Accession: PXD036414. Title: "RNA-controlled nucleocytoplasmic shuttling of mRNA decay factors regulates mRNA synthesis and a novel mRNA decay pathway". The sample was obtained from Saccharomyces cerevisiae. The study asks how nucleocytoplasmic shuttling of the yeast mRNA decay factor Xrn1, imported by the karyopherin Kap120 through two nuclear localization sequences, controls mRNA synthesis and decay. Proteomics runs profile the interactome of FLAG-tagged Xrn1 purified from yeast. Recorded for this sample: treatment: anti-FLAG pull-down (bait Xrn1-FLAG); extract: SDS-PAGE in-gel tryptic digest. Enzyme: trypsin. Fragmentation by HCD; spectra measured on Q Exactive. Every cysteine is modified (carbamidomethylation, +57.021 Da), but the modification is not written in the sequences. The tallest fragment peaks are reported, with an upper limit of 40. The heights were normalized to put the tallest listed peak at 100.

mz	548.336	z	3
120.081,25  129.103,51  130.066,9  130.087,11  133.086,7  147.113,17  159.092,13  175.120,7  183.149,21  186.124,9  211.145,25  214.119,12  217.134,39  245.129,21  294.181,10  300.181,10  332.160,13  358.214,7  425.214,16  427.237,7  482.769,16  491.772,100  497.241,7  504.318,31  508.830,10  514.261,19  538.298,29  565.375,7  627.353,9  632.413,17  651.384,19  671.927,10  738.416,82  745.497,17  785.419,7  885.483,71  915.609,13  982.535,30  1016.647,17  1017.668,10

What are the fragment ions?
147.113 y1 | 294.181 y2 | 504.318 y4 | 632.413 y5 | 745.497 y6 | 915.609 y8 | 1016.647 y9 | 508.830 y9++ | 565.375 y10++ | 671.927 y12++ | 514.261 b5 | 627.353 b6 | 785.419 b8 | 129.103 y1-H2O | 130.087 y1-NH3 | 497.241 b5-NH3 | 120.081 Imm-F

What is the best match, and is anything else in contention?
1. GDKNVITGLIKPLFK	99%
Likely also present: IPFSILYSR/2 at m/z 548.31, with 175.120 y1 | 211.145 b2 | 358.214 b3 | 425.214 y3 | 538.298 y4 | 651.384 y5 | 738.416 y6 | 885.483 y7 | 982.535 y8